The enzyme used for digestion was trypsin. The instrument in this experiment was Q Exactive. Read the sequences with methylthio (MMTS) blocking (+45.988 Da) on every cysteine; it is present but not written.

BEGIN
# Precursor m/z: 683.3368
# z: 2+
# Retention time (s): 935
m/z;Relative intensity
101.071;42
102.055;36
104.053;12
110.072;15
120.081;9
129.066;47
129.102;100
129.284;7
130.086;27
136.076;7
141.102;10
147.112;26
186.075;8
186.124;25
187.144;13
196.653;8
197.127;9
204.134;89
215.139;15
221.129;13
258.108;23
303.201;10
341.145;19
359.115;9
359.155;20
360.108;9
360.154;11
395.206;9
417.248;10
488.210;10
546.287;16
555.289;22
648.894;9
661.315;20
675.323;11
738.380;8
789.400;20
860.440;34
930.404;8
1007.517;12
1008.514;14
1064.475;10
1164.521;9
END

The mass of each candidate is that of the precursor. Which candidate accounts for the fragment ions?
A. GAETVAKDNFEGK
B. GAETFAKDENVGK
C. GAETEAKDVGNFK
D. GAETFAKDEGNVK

Best fit: B

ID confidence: 0.99
Peaks accounted for:
  101.07 a2
  102.06 imm. E
  120.08 imm. F
  129.07 b2
  129.10 y1-H2O
  130.09 y1-NH3
  147.11 y1
  186.12 y2-H2O
  204.13 y2
  258.11 b3
  303.20 y3
  341.15 b4-H2O
  359.16 b4
  395.21 y7++
  417.25 y4
  488.21 b5-H2O
  546.29 y5
  661.32 y6
  789.40 y7
  860.44 y8
  1007.52 y9
  1008.51 y9 M+1